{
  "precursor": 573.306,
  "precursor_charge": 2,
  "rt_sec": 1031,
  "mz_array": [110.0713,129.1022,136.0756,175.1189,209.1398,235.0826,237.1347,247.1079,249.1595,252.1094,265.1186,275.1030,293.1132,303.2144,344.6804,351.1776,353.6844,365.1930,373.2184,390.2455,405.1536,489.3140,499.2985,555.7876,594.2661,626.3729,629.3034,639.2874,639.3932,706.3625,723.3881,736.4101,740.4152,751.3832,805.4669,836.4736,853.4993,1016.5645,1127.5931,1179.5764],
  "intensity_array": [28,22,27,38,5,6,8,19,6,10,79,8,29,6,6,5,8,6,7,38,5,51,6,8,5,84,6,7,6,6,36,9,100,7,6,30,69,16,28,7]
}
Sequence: EYLNHVSKR (confidence 99%)
Molecular formula: C50H80N16O15
Monoisotopic mass: 1144.5989 Da
Explained intensity: 81%
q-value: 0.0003
Observed mass: 1144.597 Da
Order not fixed by the main ion series: none
Fragment matches:
- 110.0713: imm H
- 136.0756: imm Y
- 175.1189: y1
- 209.1398: int. HV-CO
- 237.1347: int. HV
- 252.1094: int. NH
- 265.1186: a2
- 275.1030: b2-H2O
- 293.1132: b2
- 303.2144: y2
- 351.1776: int. NHV
- 365.1930: int. LNH
- 373.2184: y3-NH3
- 390.2455: y3
- 489.3140: y4
- 626.3729: y5
- 639.2874: b5-H2O
- 723.3881: y6-NH3
- 740.4152: y6
- 836.4736: y7-NH3
- 853.4993: y7
- 1016.5645: y8

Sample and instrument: The sample is from Homo sapiens. Experimental condition: material: lung tumor tissue; clinical group: non-small cell lung carcinoma; extract: MHC class I immunoprecipitation (W6/32), eluted peptides. Proteolytic digestion was not part of the sample preparation. MS/MS acquired on orbitrap.